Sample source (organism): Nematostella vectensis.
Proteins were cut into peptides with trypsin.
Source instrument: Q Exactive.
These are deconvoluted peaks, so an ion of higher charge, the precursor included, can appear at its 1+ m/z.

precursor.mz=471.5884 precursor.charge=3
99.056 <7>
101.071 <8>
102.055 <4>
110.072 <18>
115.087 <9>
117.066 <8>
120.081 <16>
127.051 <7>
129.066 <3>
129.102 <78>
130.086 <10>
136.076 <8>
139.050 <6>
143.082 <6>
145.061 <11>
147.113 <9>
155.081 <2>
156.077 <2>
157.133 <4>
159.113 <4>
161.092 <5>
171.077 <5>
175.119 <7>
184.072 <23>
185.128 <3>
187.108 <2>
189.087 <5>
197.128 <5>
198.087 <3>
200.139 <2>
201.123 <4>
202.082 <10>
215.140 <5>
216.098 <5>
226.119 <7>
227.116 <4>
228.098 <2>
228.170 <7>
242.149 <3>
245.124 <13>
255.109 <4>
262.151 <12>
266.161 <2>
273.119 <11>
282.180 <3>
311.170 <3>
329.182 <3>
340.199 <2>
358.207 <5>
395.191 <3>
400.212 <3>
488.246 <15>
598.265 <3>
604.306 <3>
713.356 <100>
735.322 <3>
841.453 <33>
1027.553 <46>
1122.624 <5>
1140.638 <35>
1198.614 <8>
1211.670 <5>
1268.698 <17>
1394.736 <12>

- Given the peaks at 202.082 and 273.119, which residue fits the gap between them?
  The interval measures 71.037 and matches alanine (A), residue mass 71.037.

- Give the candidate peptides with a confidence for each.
  GSGALSVKPQPESR
Estimated confidence: confident
Lower-ranked matches: -

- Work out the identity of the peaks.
  175.119: y1; 262.151: y2; 488.246: y4; 713.356: y6; 841.453: y7; 1027.553: y9; 1140.638: y10; 1211.670: y11; 1268.698: y12; 145.061: b2; 202.082: b3; 273.119: b4; 245.124: y2-17; 1122.624: y10-18; 127.051: b2-18; 184.072: b3-18; 255.109: b4-18; 117.066: a2; 129.066: int. GA; 157.133: int. AL-28; 159.113: int. SV-28; 185.128: int. AL; 187.108: int. SV; 198.087: int. SGA-18; 201.123: int. LS; 216.098: int. SGA; 226.119: int. PQ; 228.170: int. VK; 242.149: int. GAL; 329.182: int. SGAL; 101.071: imm(Q); 102.055: imm(E)